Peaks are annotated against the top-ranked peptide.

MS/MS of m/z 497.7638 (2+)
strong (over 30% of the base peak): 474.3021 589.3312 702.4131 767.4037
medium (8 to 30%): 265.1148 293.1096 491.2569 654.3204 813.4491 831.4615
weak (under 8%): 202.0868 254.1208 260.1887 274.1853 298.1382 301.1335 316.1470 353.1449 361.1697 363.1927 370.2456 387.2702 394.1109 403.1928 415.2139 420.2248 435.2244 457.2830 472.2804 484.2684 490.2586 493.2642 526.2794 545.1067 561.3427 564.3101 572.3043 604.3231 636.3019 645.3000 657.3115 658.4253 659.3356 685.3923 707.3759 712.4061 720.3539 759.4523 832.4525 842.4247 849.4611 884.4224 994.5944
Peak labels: 265.1148 a2, 274.1853 y2, 293.1096 b2, 298.1382 int IN[Deamidated]S-H2O, 316.1470 int IN[Deamidated]S, 370.2456 y3-NH3, 387.2702 y3, 457.2830 y4-NH3, 474.3021 y4, 572.3043 y5-NH3, 589.3312 y5, 685.3923 y6-NH3, 702.4131 y6, 813.4491 y7-H2O, 831.4615 y7
Sequence: YEIN[Deamidated]SLVR (99%)
PTMs: deamidation on N4
Formula: C44H71N11O15
Calculated monoisotopic mass: 993.5131 Da
Protein match: Aggrecan core protein (ACAN, P16112)
Species: Homo sapiens
Precursor neutral mass: 993.513 Da
Order not shown by the fragments: V7-R8

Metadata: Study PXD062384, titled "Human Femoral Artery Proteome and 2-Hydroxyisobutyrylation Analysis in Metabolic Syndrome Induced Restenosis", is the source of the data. The sample was prepared from Homo sapiens. The enzyme used for digestion was trypsin. The data come from timsTOF Pro. Multiply charged fragments may be listed at their singly charged m/z, since the data were charge-deconvoluted.